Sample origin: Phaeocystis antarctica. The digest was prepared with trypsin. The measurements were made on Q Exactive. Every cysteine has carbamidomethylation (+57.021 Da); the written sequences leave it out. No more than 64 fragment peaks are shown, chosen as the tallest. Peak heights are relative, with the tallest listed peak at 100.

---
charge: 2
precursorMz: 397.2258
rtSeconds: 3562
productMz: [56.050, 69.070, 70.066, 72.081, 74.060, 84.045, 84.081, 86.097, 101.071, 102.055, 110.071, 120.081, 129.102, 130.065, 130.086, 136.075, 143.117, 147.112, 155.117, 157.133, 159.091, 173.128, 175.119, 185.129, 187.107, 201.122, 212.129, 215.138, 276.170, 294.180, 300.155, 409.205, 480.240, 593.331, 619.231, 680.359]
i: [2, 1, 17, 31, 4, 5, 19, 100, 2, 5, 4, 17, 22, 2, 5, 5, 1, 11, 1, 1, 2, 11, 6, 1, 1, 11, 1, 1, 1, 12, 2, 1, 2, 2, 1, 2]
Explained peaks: 147.112 is y1; 294.180 is y2; 409.205 is y3; 480.240 is y4; 593.331 is y5; 680.359 is y6; 201.122 is b2; 129.102 is y1-H2O; 130.086 is y1-NH3; 276.170 is y2-H2O; 173.128 is a2; 157.133 is IA-CO internal; 185.129 is IA internal; 300.155 is IAD internal; 84.081 is Imm-K-NH3; 86.097 is Imm-L/I; 120.081 is Imm-F
First choice: LSIADFK
Match confidence: probable, 95%
Other candidates: none in contention
Mods: none
Molecular formula: C37H60N8O11
Calculated mass: 792.4382 Da
Precursor mass error: -1.4 ppm
Explained intensity: 70%
Backbone bonds with an ion: 6 of 6
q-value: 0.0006
Residues the ladder does not order: none